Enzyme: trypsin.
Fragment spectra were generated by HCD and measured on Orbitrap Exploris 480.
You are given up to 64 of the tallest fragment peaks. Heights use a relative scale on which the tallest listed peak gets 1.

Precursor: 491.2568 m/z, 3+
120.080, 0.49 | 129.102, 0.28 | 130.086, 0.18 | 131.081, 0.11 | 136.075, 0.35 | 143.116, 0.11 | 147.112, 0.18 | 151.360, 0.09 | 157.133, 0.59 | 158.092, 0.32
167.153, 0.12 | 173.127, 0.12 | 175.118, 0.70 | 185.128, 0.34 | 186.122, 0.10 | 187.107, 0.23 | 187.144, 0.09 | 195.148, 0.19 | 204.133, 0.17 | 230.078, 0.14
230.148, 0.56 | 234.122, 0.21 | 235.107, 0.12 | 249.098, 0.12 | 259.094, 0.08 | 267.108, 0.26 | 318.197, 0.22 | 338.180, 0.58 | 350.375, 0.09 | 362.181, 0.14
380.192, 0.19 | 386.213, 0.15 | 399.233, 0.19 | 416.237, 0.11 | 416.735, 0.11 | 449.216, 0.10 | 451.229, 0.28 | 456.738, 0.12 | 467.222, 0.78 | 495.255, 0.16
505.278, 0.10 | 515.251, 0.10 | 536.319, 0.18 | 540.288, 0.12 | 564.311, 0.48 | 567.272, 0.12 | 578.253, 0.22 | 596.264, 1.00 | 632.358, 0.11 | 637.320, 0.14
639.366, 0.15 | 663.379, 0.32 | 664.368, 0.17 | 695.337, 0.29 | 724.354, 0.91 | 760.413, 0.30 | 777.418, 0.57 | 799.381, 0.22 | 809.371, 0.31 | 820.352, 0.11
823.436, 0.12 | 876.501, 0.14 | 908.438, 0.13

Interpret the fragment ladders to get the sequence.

In neutral form, the 3+ precursor at m/z 491.2568 has a mass of 1470.749 Da.

The y ladder begins at 19.018 (water plus a proton) and is read from the C-terminus:
y1 175.118: +156.100 = R
y2 338.180: +163.062 = Y
y3 467.222: +129.042 = E
y4 596.264: +129.042 = E
y5 695.337: +99.073 = V
y6 809.371: +114.034 = N
y7 908.438: +99.067 = V
From the final y ion to the full peptide (MH+): 563.32 = a stretch that the mass alone does not identify

b ladder as read from the N-terminus, with a proton (1.007) as the base:
b2 185.128: +184.121 = a gap (could be A + L/I, in either order)
b4 451.229: +266.101 = a gap (could be E + H, in either order)
b5 564.311: +113.082 = L/I
b6 663.379: +99.068 = V
b7 777.418: +114.039 = N
b8 876.501: +99.083 = V

Partial sequence: <gap 184.121><gap 266.101>LVNVEEYR. Each L may be isoleucine.

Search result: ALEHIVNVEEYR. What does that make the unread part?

Gap 184.121 -> AL (184.121)
Gap 266.101 -> EH (266.102)
The peptide's calculated mass is 1470.747 Da.

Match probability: 99%
Annotated peaks: 175.12 (y1 +R), 338.18 (y2 +Y), 467.22 (y3 +E), 596.26 (y4 +E), 695.34 (y5 +V), 809.37 (y6 +N), 908.44 (y7 +V), 185.13 (b2 +AL), 451.23 (b4 +EH), 564.31 (b5 +I), 663.38 (b6 +V), 777.42 (b7 +N), 876.50 (b8 +V), 158.09 (y1-NH3), 449.22 (y3-H2O), 578.25 (y4-H2O), 157.13 (a2), 536.32 (a5), 249.10 (int EH-H2O), 267.11 (int EH), 362.18 (int LEH-H2O), 380.19 (int LEH), 136.08 (imm(Y))